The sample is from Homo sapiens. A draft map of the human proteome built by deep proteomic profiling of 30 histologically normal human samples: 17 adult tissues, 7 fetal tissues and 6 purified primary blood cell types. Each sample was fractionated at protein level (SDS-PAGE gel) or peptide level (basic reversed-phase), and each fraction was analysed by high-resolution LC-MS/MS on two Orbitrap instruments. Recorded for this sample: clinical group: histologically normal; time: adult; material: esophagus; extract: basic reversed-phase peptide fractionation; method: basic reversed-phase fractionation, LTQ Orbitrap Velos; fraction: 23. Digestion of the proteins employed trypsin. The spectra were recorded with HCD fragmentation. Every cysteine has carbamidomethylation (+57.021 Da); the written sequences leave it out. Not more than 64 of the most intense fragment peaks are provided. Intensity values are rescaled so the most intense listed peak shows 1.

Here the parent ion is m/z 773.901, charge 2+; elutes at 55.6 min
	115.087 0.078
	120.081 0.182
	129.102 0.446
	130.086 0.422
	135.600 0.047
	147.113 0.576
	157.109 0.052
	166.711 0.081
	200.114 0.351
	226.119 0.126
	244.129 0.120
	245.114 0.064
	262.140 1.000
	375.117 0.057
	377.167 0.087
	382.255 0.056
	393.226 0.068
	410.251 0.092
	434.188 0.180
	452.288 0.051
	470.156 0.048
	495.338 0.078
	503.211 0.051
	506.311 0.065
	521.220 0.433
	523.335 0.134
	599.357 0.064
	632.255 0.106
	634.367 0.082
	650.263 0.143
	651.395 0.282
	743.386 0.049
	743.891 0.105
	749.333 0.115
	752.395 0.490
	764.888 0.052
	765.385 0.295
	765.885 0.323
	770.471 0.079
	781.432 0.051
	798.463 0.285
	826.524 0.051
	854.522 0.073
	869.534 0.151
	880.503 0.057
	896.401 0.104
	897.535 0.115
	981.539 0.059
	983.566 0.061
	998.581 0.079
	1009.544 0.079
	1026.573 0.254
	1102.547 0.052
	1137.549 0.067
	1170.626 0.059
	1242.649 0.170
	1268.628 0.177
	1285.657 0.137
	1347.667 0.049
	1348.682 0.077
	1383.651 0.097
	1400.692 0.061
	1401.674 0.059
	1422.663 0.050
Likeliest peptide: (carb)-RPIIQFVESGDDK - 0.99
Calculated mass: 1545.7787 Da
Protein match: Tripartite motif-containing protein 29 (TRIM29, Q14134)
Neutral mass: 1545.787 Da
Residues the ladder does not order: P2-I3
Peaks accounted for:
| m/z | ion |
|---|---|
| 120.081 | F immonium |
| 129.102 | y1-H2O |
| 130.086 | y1-NH3 |
| 147.113 | y1 |
| 200.114 | b1 |
| 244.129 | y2-H2O |
| 245.114 | y2-NH3 |
| 262.140 | y2 |
| 375.117 | int. SGDD |
| 377.167 | y3 |
| 382.255 | a3 |
| 393.226 | b3-NH3 |
| 410.251 | b3 |
| 434.188 | y4 |
| 452.288 | int. PIIQ |
| 495.338 | a4 |
| 503.211 | y5-H2O |
| 506.311 | b4-NH3 |
| 521.220 | y5 |
| 523.335 | b4 |
| 599.357 | int. PIIQF |
| 632.255 | y6-H2O |
| 634.367 | b5-NH3 |
| 650.263 | y6 |
| 651.395 | b5 |
| 749.333 | y7 |
| 764.888 | prec-H2O^2 |
| 765.385 | prec-NH3^2 |
| 765.885 | prec-NH3^2 M+1 |
| 770.471 | a6 |
| 781.432 | b6-NH3 |
| 798.463 | b6 |
| 869.534 | a7 |
| 880.503 | b7-NH3 |
| 896.401 | y8 |
| 897.535 | b7 |
| 998.581 | a8 |
| 1009.544 | b8-NH3 |
| 1026.573 | b8 |
| 1137.549 | y10 |
| 1170.626 | b10 |
| 1268.628 | b11-NH3 |
| 1285.657 | b11 |
| 1383.651 | b12-NH3 |
| 1400.692 | b12 |